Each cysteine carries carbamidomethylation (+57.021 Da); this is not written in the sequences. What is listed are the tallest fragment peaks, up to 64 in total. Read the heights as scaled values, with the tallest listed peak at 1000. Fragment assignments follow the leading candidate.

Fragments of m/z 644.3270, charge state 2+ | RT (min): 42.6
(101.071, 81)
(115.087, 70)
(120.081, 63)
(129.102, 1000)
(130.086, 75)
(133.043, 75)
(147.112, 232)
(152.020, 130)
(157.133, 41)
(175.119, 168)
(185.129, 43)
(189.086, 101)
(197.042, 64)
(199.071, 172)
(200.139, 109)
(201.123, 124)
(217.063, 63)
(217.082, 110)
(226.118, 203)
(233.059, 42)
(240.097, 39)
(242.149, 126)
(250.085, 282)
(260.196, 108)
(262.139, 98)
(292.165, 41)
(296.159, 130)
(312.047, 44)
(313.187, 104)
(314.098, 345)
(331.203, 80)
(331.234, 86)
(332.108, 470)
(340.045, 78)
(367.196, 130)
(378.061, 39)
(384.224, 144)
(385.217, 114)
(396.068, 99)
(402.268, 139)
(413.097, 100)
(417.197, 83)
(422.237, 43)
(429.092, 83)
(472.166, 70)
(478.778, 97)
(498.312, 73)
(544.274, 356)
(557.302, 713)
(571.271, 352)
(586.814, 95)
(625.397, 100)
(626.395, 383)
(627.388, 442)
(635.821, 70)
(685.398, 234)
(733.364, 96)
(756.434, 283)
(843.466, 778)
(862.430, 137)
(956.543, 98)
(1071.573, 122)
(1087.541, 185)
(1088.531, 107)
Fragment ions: 175.12 y1, 189.09 a2, 199.07 b2-H2O, 217.08 b2, 314.10 b3-H2O, 332.11 b3, 384.22 int SAKP, 417.20 int TDIS, 422.24 y8 2+, 478.78 y9 2+, 557.30 y5, 586.81 y11 2+, 635.82 prec-NH3 2+, 685.40 y6, 756.43 y7, 843.47 y8, 956.54 y9, 1071.57 y10
Candidate: DTDISAKPEGVR
Probability correct: 0.90
Mods: none
Formula: C53H90N16O21
Theoretical neutral mass: 1286.6466 Da
Explained intensity: 38%
Backbone bonds with an ion: 8 of 11
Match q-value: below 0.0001
Order taken from the database: P8-V11

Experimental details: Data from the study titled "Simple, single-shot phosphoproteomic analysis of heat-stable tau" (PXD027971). Organisms in this study: Macaca mulatta and Rattus norvegicus. Sample conditions: material: dorsolateral prefrontal cortex; time: 25.3 years of age; age group: aged; extract: heat-stable fraction, total lysate (unenriched). Protease used: trypsin. Spectrometer: Q Exactive.